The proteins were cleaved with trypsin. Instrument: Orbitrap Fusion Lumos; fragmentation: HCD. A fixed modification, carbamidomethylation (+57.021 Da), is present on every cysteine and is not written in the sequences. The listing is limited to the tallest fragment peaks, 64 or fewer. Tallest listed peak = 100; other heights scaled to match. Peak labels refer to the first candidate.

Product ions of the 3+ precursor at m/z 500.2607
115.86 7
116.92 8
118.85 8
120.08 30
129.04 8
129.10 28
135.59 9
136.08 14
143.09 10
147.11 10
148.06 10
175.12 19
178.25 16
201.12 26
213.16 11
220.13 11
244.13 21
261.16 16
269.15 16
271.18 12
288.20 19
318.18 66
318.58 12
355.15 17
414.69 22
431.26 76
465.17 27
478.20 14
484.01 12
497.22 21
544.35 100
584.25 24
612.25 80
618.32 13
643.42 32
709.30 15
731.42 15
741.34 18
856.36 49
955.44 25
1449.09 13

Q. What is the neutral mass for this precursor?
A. Neutral mass = 3 × (m/z − 1.00728) = 1497.760 Da.

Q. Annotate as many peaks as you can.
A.
  147.11 y1
  261.16 y2
  318.18 y3
  431.26 y4
  544.35 y5
  643.42 y6
  465.17 b4
  612.25 b5
  709.30 b6
  355.15 b6++
  856.36 b7
  955.44 b8
  129.10 y1-H2O
  244.13 y2-NH3
  584.25 a5
  213.16 internal-VL
  497.22 internal-PDHF
  741.34 internal-PDHFPF
  120.08 Imm-F

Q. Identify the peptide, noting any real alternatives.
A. DPDHFPFVLLGNK
ID confidence: 0.99